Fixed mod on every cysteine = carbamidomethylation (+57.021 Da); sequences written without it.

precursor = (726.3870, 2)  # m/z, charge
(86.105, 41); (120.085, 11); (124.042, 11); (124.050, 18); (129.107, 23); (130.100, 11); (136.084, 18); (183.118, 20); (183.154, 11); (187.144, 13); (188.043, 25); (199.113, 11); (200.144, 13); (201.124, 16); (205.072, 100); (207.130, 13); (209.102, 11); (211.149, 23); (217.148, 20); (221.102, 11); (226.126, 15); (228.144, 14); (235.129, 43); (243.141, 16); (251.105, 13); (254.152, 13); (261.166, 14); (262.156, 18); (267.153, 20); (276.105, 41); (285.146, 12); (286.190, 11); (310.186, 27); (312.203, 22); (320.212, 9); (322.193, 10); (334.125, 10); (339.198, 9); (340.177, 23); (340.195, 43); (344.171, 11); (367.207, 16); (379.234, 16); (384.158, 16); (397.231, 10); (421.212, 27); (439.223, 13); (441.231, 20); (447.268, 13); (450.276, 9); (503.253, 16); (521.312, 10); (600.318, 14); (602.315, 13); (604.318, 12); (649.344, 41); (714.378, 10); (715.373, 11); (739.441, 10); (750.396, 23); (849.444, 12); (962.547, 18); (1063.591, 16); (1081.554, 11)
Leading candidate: GM(+15.99)AITLVTPLEYK - confident
PTMs: oxidation on M2
Intensity explained: 30%
Bond coverage: 9 of 12
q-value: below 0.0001
Taxon: Helicobacter pylori
Order not shown by the fragments: G1-M2, P9-L10, Y12-K13
Fragment assignments: b2 = 205.072 | b3 = 276.105 | y2 = 310.186 | y3-H2O = 421.212 | y3 = 439.223 | int TPLE = 441.231 | int PLEY = 503.253 | y5 = 649.344 | y6 = 750.396 | y7 = 849.444 | y8 = 962.547 | y9 = 1063.591

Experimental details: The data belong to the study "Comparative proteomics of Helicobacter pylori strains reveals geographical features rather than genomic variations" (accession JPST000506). Cleavage enzyme: trypsin.